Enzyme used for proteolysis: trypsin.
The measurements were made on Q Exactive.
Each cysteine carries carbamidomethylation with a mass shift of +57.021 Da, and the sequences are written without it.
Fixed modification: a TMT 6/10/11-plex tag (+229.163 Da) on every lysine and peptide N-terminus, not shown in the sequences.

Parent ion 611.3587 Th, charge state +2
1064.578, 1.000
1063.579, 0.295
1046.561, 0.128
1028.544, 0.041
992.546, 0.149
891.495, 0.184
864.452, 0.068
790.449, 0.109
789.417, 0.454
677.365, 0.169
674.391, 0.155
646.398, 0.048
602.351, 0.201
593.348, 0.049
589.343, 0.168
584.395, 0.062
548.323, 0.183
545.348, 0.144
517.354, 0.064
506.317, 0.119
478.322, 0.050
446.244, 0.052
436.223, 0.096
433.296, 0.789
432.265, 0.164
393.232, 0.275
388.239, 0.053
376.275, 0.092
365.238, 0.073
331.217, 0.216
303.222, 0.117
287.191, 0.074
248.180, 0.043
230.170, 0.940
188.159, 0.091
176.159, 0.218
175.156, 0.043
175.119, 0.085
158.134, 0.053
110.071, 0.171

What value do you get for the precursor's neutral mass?
Neutral mass: 1220.703 Da; formula: (m/z − 1.00728) × 2.

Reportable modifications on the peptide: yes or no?
No, nothing to report.

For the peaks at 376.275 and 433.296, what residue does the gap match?
The two peaks differ by 57.021; this matches glycine (G), residue mass 57.021.

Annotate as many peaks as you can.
{"y1 +K": 376.275, "y2 +G": 433.296, "y3 +D": 548.323, "y4 +E": 677.365, "y5 +L": 790.449, "y6 +T": 891.495, "b1 +T": 331.217, "b2 +T": 432.265, "b3 +L": 545.348, "b4 +E": 674.391, "b5 +D": 789.417, "a1": 303.222, "a3": 517.354, "a4": 646.398, "precursor-H2O++": 602.351, "intact tag": 230.170}

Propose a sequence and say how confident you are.
- TTLEDGK | 99%

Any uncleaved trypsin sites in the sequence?
None present.

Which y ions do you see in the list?
y1, y2, y3, y4, y5 and y6.

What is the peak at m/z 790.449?
m/z 790.449, ion y5, the last 5 residues (LEDGK), charge 1+.

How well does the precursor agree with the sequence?
The error is +0.8 ppm relative to the theoretical m/z of 611.3582.